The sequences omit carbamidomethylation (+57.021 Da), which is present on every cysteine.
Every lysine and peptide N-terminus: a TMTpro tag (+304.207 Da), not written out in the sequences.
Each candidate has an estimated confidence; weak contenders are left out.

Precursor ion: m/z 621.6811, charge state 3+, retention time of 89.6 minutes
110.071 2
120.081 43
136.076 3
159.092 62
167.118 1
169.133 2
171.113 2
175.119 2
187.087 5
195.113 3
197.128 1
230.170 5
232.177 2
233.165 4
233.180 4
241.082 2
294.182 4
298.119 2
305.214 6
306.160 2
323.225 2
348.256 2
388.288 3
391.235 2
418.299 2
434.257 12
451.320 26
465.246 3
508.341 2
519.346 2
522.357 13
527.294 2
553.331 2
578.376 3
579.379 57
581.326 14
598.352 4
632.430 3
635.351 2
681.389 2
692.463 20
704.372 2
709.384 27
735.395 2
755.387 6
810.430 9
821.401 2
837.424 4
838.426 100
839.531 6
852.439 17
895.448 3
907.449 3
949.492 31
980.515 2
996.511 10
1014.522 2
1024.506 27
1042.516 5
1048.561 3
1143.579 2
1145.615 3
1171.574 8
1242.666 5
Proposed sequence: EFQEWFLGAK, probability 0.99
PTMs: only the fixed ones
Molecular formula: C77[13C]14H133N15[15N]4O22
Explained intensity: 73%
Bond coverage: 9 of 9
Source protein: Spectrin repeat containing nuclear envelope protein 1 (Syne1, A0ABK0LEP2)
Order taken from the database: none
Assignments: 120.081 = imm. F; 159.092 = imm. W; 171.113 = internal LG; 305.214 = cleaved tag; 434.257 = b1+; 451.320 = y1+; 522.357 = y2+; 553.331 = a2+; 579.379 = y3+; 581.326 = b2+; 681.389 = a3+; 692.463 = y4+; 709.384 = b3+; 810.430 = a4+; 821.401 = b4-NH3+; 838.426 = b4+; 839.531 = y5+; 996.511 = a5+; 1024.506 = b5+; 1143.579 = a6+; 1171.574 = b6+

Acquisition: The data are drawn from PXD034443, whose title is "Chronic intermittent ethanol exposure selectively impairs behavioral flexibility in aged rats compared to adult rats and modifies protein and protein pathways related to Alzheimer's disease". Sample from Rattus norvegicus. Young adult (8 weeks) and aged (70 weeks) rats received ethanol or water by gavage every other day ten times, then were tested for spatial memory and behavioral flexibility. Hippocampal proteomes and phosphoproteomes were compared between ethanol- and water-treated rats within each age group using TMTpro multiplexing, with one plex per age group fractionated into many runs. Conditions of this sample: material: hippocampus; time: aged (70 weeks old at start); tmt mix: ethanol gavage and water gavage rats; fraction: 10. The peptides come from proteins digested with trypsin. What were the spectra measured on? Q Exactive HF.